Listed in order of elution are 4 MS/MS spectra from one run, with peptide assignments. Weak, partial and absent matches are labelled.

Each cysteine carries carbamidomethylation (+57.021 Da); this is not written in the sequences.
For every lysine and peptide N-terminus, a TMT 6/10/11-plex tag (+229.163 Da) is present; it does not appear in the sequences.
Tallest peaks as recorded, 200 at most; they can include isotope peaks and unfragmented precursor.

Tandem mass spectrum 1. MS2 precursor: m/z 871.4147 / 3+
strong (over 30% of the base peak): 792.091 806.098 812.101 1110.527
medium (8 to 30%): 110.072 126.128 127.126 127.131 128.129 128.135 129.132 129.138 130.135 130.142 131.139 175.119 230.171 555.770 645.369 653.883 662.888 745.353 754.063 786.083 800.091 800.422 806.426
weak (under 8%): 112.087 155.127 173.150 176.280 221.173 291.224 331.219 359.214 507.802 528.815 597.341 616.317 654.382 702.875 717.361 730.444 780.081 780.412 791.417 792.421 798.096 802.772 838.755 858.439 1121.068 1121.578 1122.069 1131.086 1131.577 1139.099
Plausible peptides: {"EEQELHDIHS(ph)TRS(ph)KER": 0.55, "EEQELHDIHST(ph)RS(ph)KER": 0.35, "EEQELHDIHS(ph)T(ph)RSKER": 0.10}
Positional isomers that this scan does not fully resolve.
Protein: Neuronal membrane glycoprotein M6-a (Gpm6a, P35802)
Peak labels (first sequence): y1 = 175.119, y3 2+ = 331.219, b1 = 359.214, b3 = 616.317, b4 = 745.353, b5 = 858.439, b7 = 1110.527, b7 2+ = 555.770, y4-H3PO4 = 730.444, y9-H3PO4 2+ = 702.875, a4 = 717.361, p-H3PO4 3+ = 838.755, imm. H = 110.072, imm. R-NH3 = 112.087, intact tag = 230.171, tag reporter = 126.128, tag reporter = 127.126, tag reporter = 127.131, tag reporter = 128.129, tag reporter = 128.135, tag reporter = 129.132, tag reporter = 129.138, tag reporter = 130.135, tag reporter = 130.142, tag reporter = 131.139

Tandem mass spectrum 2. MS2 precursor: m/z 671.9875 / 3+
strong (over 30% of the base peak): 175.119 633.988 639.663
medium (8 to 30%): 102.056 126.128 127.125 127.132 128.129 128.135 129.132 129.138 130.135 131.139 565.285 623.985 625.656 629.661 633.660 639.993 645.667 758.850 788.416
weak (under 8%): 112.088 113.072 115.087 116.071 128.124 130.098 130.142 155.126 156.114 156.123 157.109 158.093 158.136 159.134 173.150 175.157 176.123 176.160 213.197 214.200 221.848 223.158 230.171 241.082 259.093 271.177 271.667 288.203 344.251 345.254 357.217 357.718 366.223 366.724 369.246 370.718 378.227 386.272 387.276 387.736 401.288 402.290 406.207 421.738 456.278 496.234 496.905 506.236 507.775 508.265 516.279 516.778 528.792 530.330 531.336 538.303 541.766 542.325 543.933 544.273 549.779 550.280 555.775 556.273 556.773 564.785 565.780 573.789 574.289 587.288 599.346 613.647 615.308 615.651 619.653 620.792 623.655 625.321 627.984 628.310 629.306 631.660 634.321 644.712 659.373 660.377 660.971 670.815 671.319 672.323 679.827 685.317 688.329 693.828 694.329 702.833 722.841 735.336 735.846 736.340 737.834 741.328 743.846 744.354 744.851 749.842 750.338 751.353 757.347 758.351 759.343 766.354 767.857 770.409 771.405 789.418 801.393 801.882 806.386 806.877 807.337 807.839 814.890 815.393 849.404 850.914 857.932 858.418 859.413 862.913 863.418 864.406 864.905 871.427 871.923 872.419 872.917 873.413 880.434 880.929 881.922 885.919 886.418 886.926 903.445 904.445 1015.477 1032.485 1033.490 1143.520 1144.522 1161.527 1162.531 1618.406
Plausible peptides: {"RS(ph)SGREEDEEELLR": 0.60, "RSS(ph)GREEDEEELLR": 0.40}
Positional isomers that this scan does not fully resolve.
Protein: Actin-binding LIM protein 1 (Ablim1, Q8K4G5)
Peak labels (first sequence): y1 = 175.119, y2 = 288.203, y3 = 401.288, y4 = 530.330, y5 = 659.373, y6 = 788.416, y7 = 903.445, y8 = 1032.485, y9 = 1161.527, b1 = 386.272, b11 2+ = 807.337, y1-H2O = 157.109, y1-NH3 = 158.093, y2-NH3 = 271.177, y6-H2O = 770.409, y9-H2O = 1143.520, b3-H3PO4 = 542.325, b3-H3PO4 2+ = 271.667, b4-H3PO4 = 599.346, b5-H3PO4 2+ = 378.227, b8-H3PO4 2+ = 564.785, b9-H3PO4 2+ = 629.306, b10-H3PO4 2+ = 693.828, b11-H3PO4 2+ = 758.351, b12-H3PO4 2+ = 814.890, b13-H3PO4 2+ = 871.427, imm. E = 102.056, imm. R-NH3 = 112.088, intact tag = 230.171, tag reporter = 126.128, tag reporter = 127.125, tag reporter = 127.132, tag reporter = 128.124, tag reporter = 128.129, tag reporter = 128.135, tag reporter = 129.132, tag reporter = 129.138, tag reporter = 130.135, tag reporter = 130.142, tag reporter = 131.139, y1 isotope = 176.123, y3 isotope = 402.290, y4 isotope = 531.336, b8-H3PO4 2+ isotope = 565.285, y5 isotope = 660.377, y6-H2O isotope = 771.405, y6 isotope = 789.418, y8 isotope = 1033.490, y9-H2O isotope = 1144.522

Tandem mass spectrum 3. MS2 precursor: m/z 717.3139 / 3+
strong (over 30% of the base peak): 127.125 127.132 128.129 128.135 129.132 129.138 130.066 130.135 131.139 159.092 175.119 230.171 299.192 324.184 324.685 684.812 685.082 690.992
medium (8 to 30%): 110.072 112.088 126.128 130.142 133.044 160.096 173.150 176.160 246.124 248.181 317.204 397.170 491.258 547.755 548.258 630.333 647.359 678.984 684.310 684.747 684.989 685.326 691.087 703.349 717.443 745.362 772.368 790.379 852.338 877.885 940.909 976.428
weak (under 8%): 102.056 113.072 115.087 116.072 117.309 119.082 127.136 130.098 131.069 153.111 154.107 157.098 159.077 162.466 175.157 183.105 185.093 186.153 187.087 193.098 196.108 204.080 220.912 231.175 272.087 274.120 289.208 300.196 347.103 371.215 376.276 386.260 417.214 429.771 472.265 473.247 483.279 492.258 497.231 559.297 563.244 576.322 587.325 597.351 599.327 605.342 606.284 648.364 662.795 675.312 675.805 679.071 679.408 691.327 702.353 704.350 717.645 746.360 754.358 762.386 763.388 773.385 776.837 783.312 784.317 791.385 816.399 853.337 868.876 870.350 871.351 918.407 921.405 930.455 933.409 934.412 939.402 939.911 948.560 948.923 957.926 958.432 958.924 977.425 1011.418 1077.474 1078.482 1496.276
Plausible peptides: {"S(ph)PSSDSWTCADASTGRR": 0.98}
Theoretical neutral mass: 2148.9099 Da
Protein: ADP-ribosylation factor GTPase-activating protein 1 (Arfgap1, Q9EPJ9)
Order not fixed by the main ion series: P2-D5, S13-R16
Peak labels: y1 = 175.119, y5 = 576.322, y6 = 647.359, y6 2+ = 324.184, y7 = 762.386, y8 2+ = 417.214, y9 2+ = 497.231, y10 2+ = 547.755, y12 2+ = 684.310, b1 = 397.170, b5 = 783.312, b6 = 870.350, y3-NH3 = 371.215, y4-NH3 = 472.265, y5-NH3 = 559.297, y6-NH3 = 630.333, y7-NH3 = 745.362, y8-NH3 = 816.399, y9-NH3 = 976.428, y10-NH3 = 1077.474, y12-H2O 2+ = 675.312, y16-NH3 2+ = 868.876, b3-H3PO4 = 483.279, b3-H2O = 563.244, b6-H3PO4 = 772.368, b6-H2O = 852.338, internal-CAD = 347.103, imm. R-NH3 = 112.088, imm. C(cam) = 133.044, imm. W = 159.092, intact tag = 230.171, tag reporter = 126.128, tag reporter = 127.125, tag reporter = 127.132, tag reporter = 127.136, tag reporter = 128.129, tag reporter = 128.135, tag reporter = 129.132, tag reporter = 129.138, tag reporter = 130.135, tag reporter = 130.142, tag reporter = 131.139, imm. W isotope = 160.096, intact tag isotope = 231.175, y6 2+ isotope = 324.685, y10 2+ isotope = 548.258, y6 isotope = 648.364, y7-NH3 isotope = 746.360, b5 isotope = 784.317, b6-H2O isotope = 853.337, b6 isotope = 871.351, y9-NH3 isotope = 977.425, y10-NH3 isotope = 1078.482

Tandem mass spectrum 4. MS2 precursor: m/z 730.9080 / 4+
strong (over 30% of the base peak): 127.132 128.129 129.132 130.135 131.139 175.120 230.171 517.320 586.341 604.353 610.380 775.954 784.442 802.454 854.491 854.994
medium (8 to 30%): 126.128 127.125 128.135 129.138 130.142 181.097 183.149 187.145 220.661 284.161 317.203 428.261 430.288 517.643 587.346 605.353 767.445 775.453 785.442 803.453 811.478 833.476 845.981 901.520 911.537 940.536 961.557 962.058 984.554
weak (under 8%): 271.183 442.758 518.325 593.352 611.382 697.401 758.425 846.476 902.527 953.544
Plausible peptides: {"SLSSPTVTLSAPLEGAKDS(ph)PIRR": 0.98}
Theoretical neutral mass: 2919.5836 Da
Protein: E3 ubiquitin-protein ligase NEDD4-like (Nedd4l, Q8CFI0)
Order not fixed by the main ion series: P5-T6, T8-S19, P20-R22
Peak labels: y1 = 175.120, y4 2+ = 271.183, b1 = 317.203, b2 = 430.288, b3 = 517.320, b4 = 604.353, b6 = 802.454, b7 = 901.520, y5-H3PO4 = 610.380, y12-H3PO4 2+ = 775.453, y14-H3PO4 2+ = 854.491, y16-H3PO4 2+ = 961.557, b4-H2O = 586.341, b6-H2O = 784.442, b8-H2O = 984.554, intact tag = 230.171, tag reporter = 126.128, tag reporter = 127.125, tag reporter = 127.132, tag reporter = 128.129, tag reporter = 128.135, tag reporter = 129.132, tag reporter = 129.138, tag reporter = 130.135, tag reporter = 130.142, tag reporter = 131.139, b3 isotope = 518.325, b4-H2O isotope = 587.346, b4 isotope = 605.353, y5-H3PO4 isotope = 611.382, y12-H3PO4 2+ isotope = 775.954, b6-H2O isotope = 785.442, b6 isotope = 803.453, y14-H3PO4 2+ isotope = 854.994, b7 isotope = 902.527

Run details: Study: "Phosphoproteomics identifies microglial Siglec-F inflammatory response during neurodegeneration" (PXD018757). Derived from Mus musculus. Phosphoproteomics of mouse models of neurodegeneration (CK-p25, 5XFAD, Tau P301S) in hippocampus and cortex, compared with wild-type or control mice. TMT-multiplexed peptides were enriched for phosphotyrosine, MAPK/CDK substrate motifs or global phosphopeptides. The sample: method: TMT labelled, phosphopeptide enrichment, LC-MS/MS. Digestion of the proteins employed trypsin. Fragmentation used: HCD.